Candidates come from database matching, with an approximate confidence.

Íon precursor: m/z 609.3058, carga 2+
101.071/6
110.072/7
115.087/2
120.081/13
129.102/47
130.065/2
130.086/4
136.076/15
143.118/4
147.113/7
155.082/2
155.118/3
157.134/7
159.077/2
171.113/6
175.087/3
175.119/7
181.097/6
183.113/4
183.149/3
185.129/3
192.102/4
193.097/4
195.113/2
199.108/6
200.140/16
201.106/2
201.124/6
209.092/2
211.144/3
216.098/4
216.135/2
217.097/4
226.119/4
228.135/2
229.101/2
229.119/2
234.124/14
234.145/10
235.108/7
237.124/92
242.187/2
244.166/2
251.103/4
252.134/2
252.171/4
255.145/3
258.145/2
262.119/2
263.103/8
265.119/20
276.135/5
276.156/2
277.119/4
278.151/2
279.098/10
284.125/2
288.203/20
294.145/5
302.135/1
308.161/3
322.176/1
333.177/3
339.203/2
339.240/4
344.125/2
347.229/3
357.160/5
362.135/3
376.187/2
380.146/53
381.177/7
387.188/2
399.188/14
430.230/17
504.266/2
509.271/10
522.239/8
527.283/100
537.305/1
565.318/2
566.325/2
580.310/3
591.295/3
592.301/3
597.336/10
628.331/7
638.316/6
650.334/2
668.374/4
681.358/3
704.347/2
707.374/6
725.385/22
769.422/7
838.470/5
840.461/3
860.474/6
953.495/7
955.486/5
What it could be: {"TYDLPTPPGEK": "99%"}
Mods: none
Formula: C55H84N12O19
Theoretical neutral mass: 1216.5976 Da
Precursor mass error: -0.4 ppm
Share of listed intensity explained: 61%
Neutral mass: 1216.597 Da
Order taken from the database: T1-Y2
Matched peaks:
* 147.11 = y1+
* 276.16 = y2+
* 333.18 = y3+
* 430.23 = y4+
* 527.28 = y5+
* 628.33 = y6+
* 725.39 = y7+
* 838.47 = y8+
* 953.50 = y9+
* 265.12 = b2+
* 380.15 = b3+
* 129.10 = y1-H2O+
* 130.09 = y1-NH3+
* 258.15 = y2-H2O+
* 509.27 = y5-H2O+
* 707.37 = y7-H2O+
* 362.14 = b3-H2O+
* 237.12 = a2+
* 155.08 = internal PG
* 171.11 = internal PT-CO
* 181.10 = internal PT-H2O
* 183.15 = internal LP-CO
* 195.11 = internal PP
* 199.11 = internal PT
* 201.12 = internal DL-CO
* 211.14 = internal LP
* 229.12 = internal DL
* 251.10 = internal YD-CO
* 252.13 = internal PPG
* 279.10 = internal YD
* 284.13 = internal PGE
* 381.18 = internal PPGE
* 136.08 = immonium Y

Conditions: The sample analysed here came from Homo sapiens. Experimental condition: clinical group: histologically normal; time: adult; material: monocytes; extract: basic reversed-phase peptide fractionation; method: basic reversed-phase fractionation, LTQ Orbitrap Velos; fraction: 20. Dissociation method: HCD.